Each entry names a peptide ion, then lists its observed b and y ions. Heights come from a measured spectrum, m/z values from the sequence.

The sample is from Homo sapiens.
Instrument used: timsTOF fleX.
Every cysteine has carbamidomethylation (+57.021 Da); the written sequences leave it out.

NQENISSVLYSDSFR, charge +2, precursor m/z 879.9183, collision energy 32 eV
(1350.617 999) [b12], (524.246 962) [y4], (372.151 839) [b3], (486.194 826) [b4], (986.494 814) [y8], (774.342 801) [y6], (599.278 789) [b5], (243.109 765) [b2]
(1273.642 728) [y11], (872.411 715) [b8], (1387.685 679) [y12], (985.495 604) [b9], (611.278 567) [y5], (1160.558 530) [y10], (1073.526 518) [y9], (887.426 481) [y7]
(1516.728 395) [y13], (686.310 370) [b6], (1148.558 234) [b10]

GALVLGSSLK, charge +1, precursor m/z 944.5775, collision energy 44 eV
(798.472 999) [b9], (604.366 985) [y6], (242.150 900) [b3], (703.435 859) [y7], (816.519 492) [y8], (491.282 436) [y5], (511.324 324) [b6]

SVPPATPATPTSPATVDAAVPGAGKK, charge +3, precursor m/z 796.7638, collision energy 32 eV
(1053.066 999) [y23^2+], (735.402 831) [y16^2+], (918.497 756) [y20^2+], (727.446 747) [y8], (553.298 579) [b6], (913.510 495) [y10], (1101.592 487) [y24^2+], (834.452 420) [y18^2+]
(783.928 344) [y17^2+], (798.483 201) [y9], (1566.849 92) [y17], (1012.579 76) [y11]

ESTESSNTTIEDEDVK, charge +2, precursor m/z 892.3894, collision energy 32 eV
(361.208 999) [y3], (734.320 980) [y6], (1050.459 903) [b10], (1163.543 884) [y10], (318.130 826) [b3], (948.452 768) [y8], (534.204 730) [b5], (1049.500 653) [y9]

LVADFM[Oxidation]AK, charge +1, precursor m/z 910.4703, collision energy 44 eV
(698.318 999) [y6], (693.328 531) [b6], (512.254 504) [y4], (546.292 477) [b5], (627.281 261) [y5]

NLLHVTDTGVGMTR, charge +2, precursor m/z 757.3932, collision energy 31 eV
(577.346 999) [b5], (478.277 789) [b4], (563.297 618) [y5], (937.441 618) [y9], (464.229 565) [y4], (951.489 565) [b9], (1173.568 473) [y11], (678.393 447) [b6]
(1286.652 421) [y12], (341.218 388) [b3], (721.366 361) [y7], (1036.509 335) [y10], (620.318 302) [y6], (1050.558 289) [b10], (1238.620 237) [b12], (894.468 184) [b8]
(793.420 151) [b7], (836.393 79) [y8]

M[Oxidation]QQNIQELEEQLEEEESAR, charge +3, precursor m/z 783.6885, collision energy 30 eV
(545.754 999) [y9^2+], (849.358 734) [y7], (631.287 468) [b5], (731.339 468) [y12^2+], (674.797 443) [y11^2+], (1001.472 443) [b8], (1130.515 373) [b9], (888.388 354) [b7]
(1090.501 354) [y9], (591.273 297) [y5], (720.316 259) [y6], (759.345 228) [b6], (962.443 221) [y8], (1259.557 202) [b10]

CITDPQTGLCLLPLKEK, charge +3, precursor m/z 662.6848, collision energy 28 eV
(748.929 999) [y13^2+], (806.442 414) [y14^2+], (856.966 387) [y15^2+], (500.797 382) [y8^2+], (840.555 350) [y7], (490.197 318) [b4], (587.249 295) [b5], (274.122 290) [b2]
(614.387 249) [y5], (1170.692 249) [y10], (873.377 244) [b8], (727.471 203) [y6], (1146.492 157) [b10], (1000.586 152) [y8], (913.508 138) [y16^2+], (1113.670 46) [y9]

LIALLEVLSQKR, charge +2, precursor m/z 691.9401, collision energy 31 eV
(730.457 999) [y6], (298.213 709) [b3], (972.584 693) [y8], (1156.705 572) [y10], (653.423 524) [b6], (865.576 443) [b8], (631.389 379) [y5], (752.492 346) [b7]
(518.305 338) [y4], (859.500 234) [y7], (1085.668 177) [y9], (411.297 72) [b4]

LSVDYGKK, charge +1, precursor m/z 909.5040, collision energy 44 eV
(275.208 999) [y2], (332.229 989) [y3], (415.219 959) [b4], (495.293 848) [y4], (578.282 757) [b5], (610.320 605) [y5], (796.420 504) [y7], (763.398 464) [b7]

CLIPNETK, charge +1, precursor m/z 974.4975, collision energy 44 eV
(588.299 999) [y5], (387.206 677) [b3], (701.383 508) [y6], (491.246 415) [y4], (828.392 212) [b7]

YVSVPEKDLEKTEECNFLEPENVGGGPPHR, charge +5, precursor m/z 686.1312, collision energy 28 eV
(679.844 999) [y13^2+], (558.781 945) [y11^2+], (677.348 689) [y7], (623.302 559) [y12^2+], (961.446 547) [b16^2+], (1034.980 509) [b17^2+], (890.415 448) [y16^2+], (776.416 429) [y8]
(1116.554 417) [y11], (445.733 394) [y9^2+], (753.378 394) [y14^2+], (824.409 394) [b14^2+], (904.425 371) [b15^2+], (388.712 344) [y8^2+], (506.283 329) [y4], (339.178 314) [y7^2+]
(620.326 314) [y6], (350.171 302) [b3], (409.231 291) [y3], (310.667 280) [y6^2+], (675.335 264) [b6], (759.888 249) [b13^2+], (1156.044 214) [b19^2+], (890.459 210) [y9]
(563.305 191) [y5], (1326.113 191) [b22^2+], (263.139 180) [b2], (1160.583 172) [b10], (1031.541 107) [b9], (546.292 77) [b5], (1091.522 46) [b18^2+], (1019.502 38) [y10]
(510.254 34) [y10^2+]